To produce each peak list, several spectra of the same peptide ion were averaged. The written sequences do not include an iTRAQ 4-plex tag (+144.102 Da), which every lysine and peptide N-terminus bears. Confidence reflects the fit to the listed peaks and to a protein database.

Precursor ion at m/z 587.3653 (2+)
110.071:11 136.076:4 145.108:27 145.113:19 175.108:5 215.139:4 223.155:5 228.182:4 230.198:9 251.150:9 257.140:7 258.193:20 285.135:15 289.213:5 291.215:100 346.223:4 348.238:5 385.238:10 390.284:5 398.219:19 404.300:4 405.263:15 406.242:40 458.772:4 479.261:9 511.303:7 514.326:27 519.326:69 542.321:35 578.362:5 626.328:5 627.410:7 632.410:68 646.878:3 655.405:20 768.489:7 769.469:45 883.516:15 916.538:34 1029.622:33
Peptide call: LFHLIDK
Assignment confidence: very high
Mods: only the fixed ones
Molecular formula: C51[13C]6H92N12[15N]2O12
Protein match: Endoplasmic reticulum-resident calcium binding protein (ERC, Q8IIR7)
Order not fixed by the main ion series: none
What each peak is:
291.215 → y(1)
519.326 → y(3)
632.410 → y(4)
769.469 → y(5)
406.242 → y(2)
542.321 → b(3)
916.538 → y(6)
514.326 → a(3)
145.108 → whole tag
258.193 → b(1)
655.405 → b(4)
398.219 → internal FHL
405.263 → b(2)
883.516 → b(6)
285.135 → internal FH
110.071 → immonium H
385.238 → y(5)^2+
251.150 → internal HL
479.261 → internal HLID
230.198 → a(1)
627.410 → a(4)
768.489 → b(5)
257.140 → internal FH-CO
511.303 → internal FHLI
223.155 → internal HL-CO
578.362 → precursor-H2O^2+
458.772 → y(6)^2+

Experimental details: Sampled organism(s): Plasmodium falciparum. The fragments were produced by HCD.